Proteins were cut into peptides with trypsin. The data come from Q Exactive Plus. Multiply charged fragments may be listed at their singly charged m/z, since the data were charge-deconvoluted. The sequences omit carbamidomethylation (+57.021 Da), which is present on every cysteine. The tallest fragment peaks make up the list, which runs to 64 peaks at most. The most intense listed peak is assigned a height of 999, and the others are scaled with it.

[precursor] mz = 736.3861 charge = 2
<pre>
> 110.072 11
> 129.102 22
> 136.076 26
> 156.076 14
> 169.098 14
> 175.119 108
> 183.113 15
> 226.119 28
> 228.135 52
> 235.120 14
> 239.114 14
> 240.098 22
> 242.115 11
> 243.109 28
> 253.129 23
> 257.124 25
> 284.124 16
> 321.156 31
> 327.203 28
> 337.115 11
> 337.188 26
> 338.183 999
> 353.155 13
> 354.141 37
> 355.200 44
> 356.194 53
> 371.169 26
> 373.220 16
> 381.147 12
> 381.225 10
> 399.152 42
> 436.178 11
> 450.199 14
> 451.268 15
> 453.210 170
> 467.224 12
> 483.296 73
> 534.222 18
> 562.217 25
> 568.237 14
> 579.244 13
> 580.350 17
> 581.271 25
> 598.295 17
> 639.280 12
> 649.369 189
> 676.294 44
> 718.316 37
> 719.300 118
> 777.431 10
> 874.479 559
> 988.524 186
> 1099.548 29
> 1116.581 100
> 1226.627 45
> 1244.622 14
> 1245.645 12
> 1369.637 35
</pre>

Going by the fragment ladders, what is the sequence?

Precursor m/z 736.3861 at 2+ works out to 1470.758 Da neutral mass.

y-ion ladder, read starting at the C-terminus, from H2O plus a proton (19.018):
y1 175.119: +156.101 = R
y2 338.183: +163.064 = Y
y3 451.268: +113.085 = L/I
y5 649.369: +198.101 = tentatively P + T, order unknown
y6 777.431: +128.062 = Q
y7 874.479: +97.048 = P
y8 988.524: +114.045 = N
y9 1116.581: +128.057 = Q
How far from the last y ion to MH+? 355.18 = a gap, not read here

b ions, from the N-terminus, starting at a proton (1.007):
b2 228.135: +227.128 = tentatively A + R, or L/I + N, or Q + V, order unknown
b3 356.194: +128.059 = Q
b5 598.295: +242.101 = tentatively N + Q, order unknown

These singly charged ions give only part of the sequence: <gap 227.128>QQNPQ<gap 198.101>LYR. L is written for L/I.

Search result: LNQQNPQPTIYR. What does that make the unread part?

LN weighs 227.127, for the gap of 227.128.
PT weighs 198.100, for the gap of 198.101.
Calculated mass 1470.758 Da; observed 1470.758 Da.

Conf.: 0.99
Labelled peaks:
175.119 y1
338.183 y2
451.268 y3
649.369 y5
777.431 y6
874.479 y7
988.524 y8
1116.581 y9
228.135 b2
356.194 b3
598.295 b5
321.156 y2-NH3
1099.548 y9-NH3
1226.627 y10-H2O
467.224 b4-NH3
581.271 b5-NH3
226.119 int(PQ)
243.109 int(NQ)
257.124 int(QQ)
371.169 int(NQQ)
136.076 immonium Y